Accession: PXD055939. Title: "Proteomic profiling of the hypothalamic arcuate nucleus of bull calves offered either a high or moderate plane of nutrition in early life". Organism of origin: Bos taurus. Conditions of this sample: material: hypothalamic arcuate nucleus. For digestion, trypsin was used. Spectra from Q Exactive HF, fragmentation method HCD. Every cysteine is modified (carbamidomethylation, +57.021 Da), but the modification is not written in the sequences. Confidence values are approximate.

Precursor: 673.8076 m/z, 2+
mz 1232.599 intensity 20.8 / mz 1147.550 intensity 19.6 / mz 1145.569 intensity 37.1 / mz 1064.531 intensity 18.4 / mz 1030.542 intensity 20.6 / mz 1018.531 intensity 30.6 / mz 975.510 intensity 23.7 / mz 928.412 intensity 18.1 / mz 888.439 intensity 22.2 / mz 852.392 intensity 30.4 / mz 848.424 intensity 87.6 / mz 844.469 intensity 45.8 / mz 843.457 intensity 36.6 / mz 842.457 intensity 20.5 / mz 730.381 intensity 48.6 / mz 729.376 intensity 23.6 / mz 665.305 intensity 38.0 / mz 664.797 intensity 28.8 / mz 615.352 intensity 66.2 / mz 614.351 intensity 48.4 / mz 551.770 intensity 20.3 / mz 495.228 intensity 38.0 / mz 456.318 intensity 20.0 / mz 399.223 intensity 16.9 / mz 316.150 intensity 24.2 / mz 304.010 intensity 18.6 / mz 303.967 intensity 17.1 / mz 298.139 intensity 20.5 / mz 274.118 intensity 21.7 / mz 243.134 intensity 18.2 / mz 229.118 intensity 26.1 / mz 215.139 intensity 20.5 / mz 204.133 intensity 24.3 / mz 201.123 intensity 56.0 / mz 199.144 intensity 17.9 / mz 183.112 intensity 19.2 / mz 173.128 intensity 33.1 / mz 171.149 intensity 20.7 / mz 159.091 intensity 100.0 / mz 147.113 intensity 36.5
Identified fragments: {"y1": 147.113, "y2": 204.133, "y10++": 551.770, "precursor-H2O++": 664.797, "y8": 852.392}
Plausible peptides:
* EDLHDMLASMGK 90%
Mods: none
Calculated mass: 1345.6006 Da
Residues the ladder does not order: E1-D2, L3-H4, D5-M10